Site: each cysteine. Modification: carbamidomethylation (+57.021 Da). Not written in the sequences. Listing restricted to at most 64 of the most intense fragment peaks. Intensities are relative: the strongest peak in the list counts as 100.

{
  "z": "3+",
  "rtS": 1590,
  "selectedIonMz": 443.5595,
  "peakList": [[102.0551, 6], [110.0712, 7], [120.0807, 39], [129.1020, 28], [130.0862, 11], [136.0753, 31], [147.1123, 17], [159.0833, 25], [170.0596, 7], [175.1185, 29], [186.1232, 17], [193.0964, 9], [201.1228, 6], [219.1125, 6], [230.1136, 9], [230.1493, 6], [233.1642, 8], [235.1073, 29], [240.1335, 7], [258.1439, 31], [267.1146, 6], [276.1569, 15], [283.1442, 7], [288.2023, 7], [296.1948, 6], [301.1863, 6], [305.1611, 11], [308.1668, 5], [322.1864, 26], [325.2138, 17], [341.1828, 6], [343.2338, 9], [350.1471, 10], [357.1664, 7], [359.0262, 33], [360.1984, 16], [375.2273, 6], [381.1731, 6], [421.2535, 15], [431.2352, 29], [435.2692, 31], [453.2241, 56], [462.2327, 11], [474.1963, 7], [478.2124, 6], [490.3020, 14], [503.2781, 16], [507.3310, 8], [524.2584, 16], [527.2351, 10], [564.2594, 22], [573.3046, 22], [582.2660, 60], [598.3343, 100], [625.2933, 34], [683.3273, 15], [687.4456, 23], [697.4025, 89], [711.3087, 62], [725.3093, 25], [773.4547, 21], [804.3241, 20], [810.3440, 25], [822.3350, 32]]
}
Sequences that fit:
1. TKLFQEEMFR: 0.99
Modified residues: none | Calculated mass: 1327.6595 Da | Mass error: -2.1 ppm | Explained intensity: 29% | Bonds covered: 8 of 9 | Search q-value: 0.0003 | From protein: UDP-glucose 4-epimerase (PPAR00522_LOCUS15270, A0A7S0YIF0) | Position in protein: 160-169 | Order not fixed by the main ion series: T1-K2
Peak identities: [(175.12, "y1"), (322.19, "y2"), (453.22, "y3"), (582.27, "y4"), (711.31, "y5"), (230.15, "b2"), (343.23, "b3"), (490.30, "b4"), (305.16, "y2-17"), (564.26, "y4-18"), (822.34, "y6-17"), (102.06, "immonium E"), (120.08, "immonium F")]

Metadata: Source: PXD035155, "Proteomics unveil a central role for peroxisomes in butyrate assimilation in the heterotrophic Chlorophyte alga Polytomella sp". Sample species: Polytomella sp. SAG 198.80. Total cell proteins stacked in 12% SDS-PAGE, in-gel trypsin digestion; nanoLC-MS/MS on Ultimate 3000 RSLCnano with C18 column (80 min gradient) and Q Exactive HF; label-free MS1 quantification. Sample conditions: strain: SAG 198.80; material: cells; medium: HBP medium with butyrate (1 gC/L); time: exponential growth phase. The enzyme used for digestion was trypsin. Acquired on Q Exactive HF.